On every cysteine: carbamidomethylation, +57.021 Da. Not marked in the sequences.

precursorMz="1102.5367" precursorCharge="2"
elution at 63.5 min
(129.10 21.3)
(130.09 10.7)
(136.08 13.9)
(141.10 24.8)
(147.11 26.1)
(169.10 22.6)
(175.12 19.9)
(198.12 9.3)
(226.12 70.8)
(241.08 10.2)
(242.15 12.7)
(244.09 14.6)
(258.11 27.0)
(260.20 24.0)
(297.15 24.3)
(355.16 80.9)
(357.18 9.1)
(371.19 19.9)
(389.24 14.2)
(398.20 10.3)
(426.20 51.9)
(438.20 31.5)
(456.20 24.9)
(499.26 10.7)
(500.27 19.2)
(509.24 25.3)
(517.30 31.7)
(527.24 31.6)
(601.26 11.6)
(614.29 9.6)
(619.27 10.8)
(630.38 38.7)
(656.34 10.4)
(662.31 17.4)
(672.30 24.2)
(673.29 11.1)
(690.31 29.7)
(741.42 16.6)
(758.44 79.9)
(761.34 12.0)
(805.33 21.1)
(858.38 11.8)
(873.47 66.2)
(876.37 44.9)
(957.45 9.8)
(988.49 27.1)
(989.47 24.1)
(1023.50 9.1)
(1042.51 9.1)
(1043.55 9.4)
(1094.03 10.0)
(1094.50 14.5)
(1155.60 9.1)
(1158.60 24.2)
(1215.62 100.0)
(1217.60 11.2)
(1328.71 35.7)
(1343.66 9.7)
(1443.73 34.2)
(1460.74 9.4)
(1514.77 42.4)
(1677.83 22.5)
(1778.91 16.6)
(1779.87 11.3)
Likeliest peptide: APQETYADIGGLDN[Deamidated]QIQEIK (0.99)
Mods: deamidation on N14
Calculated monoisotopic mass: 2203.0645 Da
Share of listed intensity explained: 83%
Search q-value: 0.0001
From protein: 26S proteasome regulatory subunit 4 (Psmc1, P62192)
Location: 179-198
Protein's organism: Mus musculus
What each peak is:
(129.10 21.3) <y1-H2O>
(130.09 10.7) <y1-NH3>
(136.08 13.9) <imm(Y)>
(141.10 24.8) <a2>
(147.11 26.1) <y1>
(169.10 22.6) <b2>
(175.12 19.9) <n/a>
(198.12 9.3) <int PQ-CO>
(226.12 70.8) <int PQ>
(241.08 10.2) <n/a>
(242.15 12.7) <int QI>
(244.09 14.6) <int N[Deamidated]Q>
(258.11 27.0) <int QE>
(260.20 24.0) <y2>
(297.15 24.3) <b3>
(355.16 80.9) <int PQE>
(357.18 9.1) <int N[Deamidated]QI>
(371.19 19.9) <n/a>
(389.24 14.2) <y3>
(398.20 10.3) <a4>
(426.20 51.9) <b4>
(438.20 31.5) <n/a>
(456.20 24.9) <int PQET>
(499.26 10.7) <n/a>
(500.27 19.2) <y4-NH3>
(509.24 25.3) <b5-H2O>
(517.30 31.7) <y4>
(527.24 31.6) <b5>
(601.26 11.6) <n/a>
(614.29 9.6) <n/a>
(619.27 10.8) <int PQETY>
(630.38 38.7) <y5>
(656.34 10.4) <y12-NH3++>
(662.31 17.4) <a6>
(672.30 24.2) <b6-H2O>
(673.29 11.1) <b6-NH3>
(690.31 29.7) <b6>
(741.42 16.6) <y6-NH3>
(758.44 79.9) <y6>
(761.34 12.0) <b7>
(805.33 21.1) <n/a>
(858.38 11.8) <n/a>
(873.47 66.2) <y7>
(876.37 44.9) <b8>
(957.45 9.8) <n/a>
(988.49 27.1) <y8>
(989.47 24.1) <b9>
(1023.50 9.1) <n/a>
(1042.51 9.1) <n/a>
(1043.55 9.4) <n/a>
(1094.03 10.0) <prec-NH3++>
(1094.50 14.5) <n/a>
(1155.60 9.1) <n/a>
(1158.60 24.2) <y10>
(1215.62 100.0) <y11>
(1217.60 11.2) <n/a>
(1328.71 35.7) <y12>
(1343.66 9.7) <n/a>
(1443.73 34.2) <y13>
(1460.74 9.4) <n/a>
(1514.77 42.4) <y14>
(1677.83 22.5) <y15>
(1778.91 16.6) <n/a>
(1779.87 11.3) <n/a>

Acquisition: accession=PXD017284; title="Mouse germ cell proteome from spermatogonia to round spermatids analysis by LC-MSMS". The sample comes from Mus musculus. Recorded for this sample: material: male germ cells; time: round spermatids; fraction: fraction 1. Enzyme: trypsin. Measured on Q Exactive HF (HCD).